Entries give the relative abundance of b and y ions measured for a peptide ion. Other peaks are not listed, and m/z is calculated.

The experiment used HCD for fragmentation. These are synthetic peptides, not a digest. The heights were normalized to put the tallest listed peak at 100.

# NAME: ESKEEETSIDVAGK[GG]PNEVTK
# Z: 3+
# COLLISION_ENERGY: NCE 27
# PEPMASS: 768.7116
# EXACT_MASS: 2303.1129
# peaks
mz = 1375.62 rel_int = 2 ann = b13; mz = 1318.60 rel_int = 6 ann = b12; mz = 1271.66 rel_int = 12 ann = y11; mz = 1247.56 rel_int = 9 ann = b11; mz = 1156.63 rel_int = 8 ann = y10;
mz = 1148.50 rel_int = 30 ann = b10; mz = 1057.56 rel_int = 48 ann = y9; mz = 1044.53 rel_int = 3 ann = y18^2+; mz = 1033.47 rel_int = 6 ann = b9; mz = 1028.99 rel_int = 3 ann = b18^2+;
mz = 986.53 rel_int = 73 ann = y8; mz = 980.48 rel_int = 7 ann = y17^2+; mz = 979.45 rel_int = 3 ann = b17^2+; mz = 929.51 rel_int = 10 ann = y7; mz = 920.38 rel_int = 11 ann = b8;
mz = 915.96 rel_int = 4 ann = y16^2+; mz = 851.44 rel_int = 4 ann = y15^2+; mz = 833.35 rel_int = 5 ann = b7; mz = 809.38 rel_int = 14 ann = b14^2+; mz = 786.92 rel_int = 2 ann = y14^2+;
mz = 736.39 rel_int = 3 ann = y13^2+; mz = 732.30 rel_int = 5 ann = b6; mz = 692.88 rel_int = 3 ann = y12^2+; mz = 687.37 rel_int = 100 ann = y6; mz = 659.80 rel_int = 3 ann = b12^2+;
mz = 636.33 rel_int = 6 ann = y11^2+; mz = 624.29 rel_int = 9 ann = b11^2+; mz = 603.26 rel_int = 4 ann = b5; mz = 590.31 rel_int = 1 ann = y5; mz = 578.82 rel_int = 18 ann = y10^2+;
mz = 574.75 rel_int = 29 ann = b10^2+; mz = 529.29 rel_int = 25 ann = y9^2+; mz = 517.24 rel_int = 1 ann = b9^2+; mz = 493.77 rel_int = 16 ann = y8^2+; mz = 474.22 rel_int = 3 ann = b4;
mz = 465.26 rel_int = 10 ann = y7^2+; mz = 460.70 rel_int = 1 ann = b8^2+; mz = 347.23 rel_int = 4 ann = y3; mz = 344.19 rel_int = 1 ann = y6^2+; mz = 248.16 rel_int = 10 ann = y2;
mz = 147.11 rel_int = 4 ann = y1
END

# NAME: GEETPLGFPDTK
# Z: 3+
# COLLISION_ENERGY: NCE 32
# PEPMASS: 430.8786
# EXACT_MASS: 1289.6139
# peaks
mz = 874.47 rel_int = 7 ann = y8; mz = 777.41 rel_int = 7 ann = y7; mz = 684.32 rel_int = 39 ann = b7; mz = 664.33 rel_int = 25 ann = y6; mz = 514.21 rel_int = 43 ann = b5;
mz = 460.24 rel_int = 71 ann = y4; mz = 437.74 rel_int = 7 ann = y8^2+; mz = 417.16 rel_int = 54 ann = b4; mz = 363.19 rel_int = 7 ann = y3; mz = 316.11 rel_int = 32 ann = b3;
mz = 304.16 rel_int = 7 ann = y5^2+; mz = 248.16 rel_int = 18 ann = y2; mz = 230.62 rel_int = 100 ann = y4^2+; mz = 187.07 rel_int = 100 ann = b2; mz = 147.11 rel_int = 46 ann = y1
END

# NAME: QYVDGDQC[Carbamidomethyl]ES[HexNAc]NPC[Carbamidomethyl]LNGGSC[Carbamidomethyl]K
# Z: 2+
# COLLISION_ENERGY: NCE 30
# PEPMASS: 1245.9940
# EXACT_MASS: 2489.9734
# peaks
mz = 1106.47 rel_int = 18 ann = y10; mz = 992.43 rel_int = 100 ann = y9; mz = 895.38 rel_int = 9 ann = y8; mz = 806.33 rel_int = 3 ann = b7; mz = 735.35 rel_int = 17 ann = y7;
mz = 678.27 rel_int = 7 ann = b6; mz = 622.26 rel_int = 37 ann = y6; mz = 508.22 rel_int = 30 ann = y5; mz = 451.20 rel_int = 6 ann = y4; mz = 394.18 rel_int = 4 ann = y3;
mz = 391.20 rel_int = 17 ann = b3; mz = 307.14 rel_int = 7 ann = y2; mz = 292.13 rel_int = 21 ann = b2; mz = 147.11 rel_int = 2 ann = y1
END

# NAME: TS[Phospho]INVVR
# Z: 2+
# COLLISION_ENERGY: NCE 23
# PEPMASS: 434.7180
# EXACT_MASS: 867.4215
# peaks
mz = 767.38 rel_int = 6 ann = y6; mz = 600.38 rel_int = 25 ann = y5; mz = 595.25 rel_int = 2 ann = b5; mz = 496.18 rel_int = 1 ann = b4; mz = 487.30 rel_int = 100 ann = y4;
mz = 373.26 rel_int = 24 ann = y3; mz = 300.70 rel_int = 3 ann = y5^2+; mz = 274.19 rel_int = 21 ann = y2; mz = 269.05 rel_int = 14 ann = b2; mz = 175.12 rel_int = 14 ann = y1
END

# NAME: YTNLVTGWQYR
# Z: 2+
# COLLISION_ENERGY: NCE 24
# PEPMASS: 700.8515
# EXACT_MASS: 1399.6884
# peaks
mz = 1237.63 rel_int = 3 ann = y10; mz = 1136.58 rel_int = 19 ann = y9; mz = 1022.54 rel_int = 13 ann = y8; mz = 909.46 rel_int = 61 ann = y7; mz = 810.39 rel_int = 100 ann = y6;
mz = 709.34 rel_int = 33 ann = y5; mz = 652.32 rel_int = 7 ann = y4; mz = 619.32 rel_int = 2 ann = y10^2+; mz = 591.31 rel_int = 13 ann = b5; mz = 568.80 rel_int = 2 ann = y9^2+;
mz = 492.25 rel_int = 25 ann = b4; mz = 466.24 rel_int = 7 ann = y3; mz = 379.16 rel_int = 23 ann = b3; mz = 338.18 rel_int = 4 ann = y2; mz = 265.12 rel_int = 10 ann = b2;
mz = 175.12 rel_int = 2 ann = y1
END